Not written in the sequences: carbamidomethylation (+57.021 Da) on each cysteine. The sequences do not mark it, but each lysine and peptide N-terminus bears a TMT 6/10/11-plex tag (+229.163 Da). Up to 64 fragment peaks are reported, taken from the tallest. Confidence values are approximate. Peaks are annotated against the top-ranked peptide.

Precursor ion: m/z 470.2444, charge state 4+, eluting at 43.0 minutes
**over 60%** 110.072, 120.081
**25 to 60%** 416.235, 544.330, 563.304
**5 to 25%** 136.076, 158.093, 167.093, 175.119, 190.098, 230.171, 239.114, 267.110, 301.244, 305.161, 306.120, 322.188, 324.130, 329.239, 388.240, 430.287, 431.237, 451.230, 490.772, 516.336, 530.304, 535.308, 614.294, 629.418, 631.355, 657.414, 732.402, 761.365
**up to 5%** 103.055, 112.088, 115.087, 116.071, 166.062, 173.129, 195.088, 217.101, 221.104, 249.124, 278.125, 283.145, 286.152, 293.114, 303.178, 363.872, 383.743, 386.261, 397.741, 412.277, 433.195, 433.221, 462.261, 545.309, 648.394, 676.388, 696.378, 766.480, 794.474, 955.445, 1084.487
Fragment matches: 175.119 (y1) | 322.188 (y2) | 451.230 (y3) | 614.294 (y4) | 761.365 (y5) | 955.445 (y7) | 1084.487 (y8) | 329.239 (b1) | 430.287 (b2) | 544.330 (b3) | 657.414 (b4) | 794.474 (b5) | 397.741 (b5²⁺) | 462.261 (b6²⁺) | 490.772 (b7²⁺) | 158.093 (y1-NH3) | 305.161 (y2-NH3) | 433.221 (y3-H2O) | 412.277 (b2-H2O) | 301.244 (a1) | 516.336 (a3) | 629.418 (a4) | 766.480 (a5) | 167.093 (internal GH-CO) | 195.088 (internal GH) | 239.114 (internal HE-CO) | 267.110 (internal HE) | 293.114 (internal YE) | 306.120 (internal HEG-H2O) | 324.130 (internal HEG) | 110.072 (imm H) | 112.088 (imm R-NH3) | 120.081 (imm F) | 136.076 (imm Y) | 230.171 (intact tag)
Interpretation: VTNLHEGHFYEFR, 0.99
PTMs: only the fixed ones; Formula: C84[13C]4H125N22[15N]O23; Calculated mass: 1876.9423 Da; Precursor mass error: +3.3 ppm; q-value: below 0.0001; Protein's organism: Mus musculus

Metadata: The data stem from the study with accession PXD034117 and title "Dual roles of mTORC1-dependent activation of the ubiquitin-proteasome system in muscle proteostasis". Sample: Mus musculus. Conditions of this sample: material: skeletal muscle. The proteins underwent trypsin digestion. Mass spectrometer: Q Exactive HF.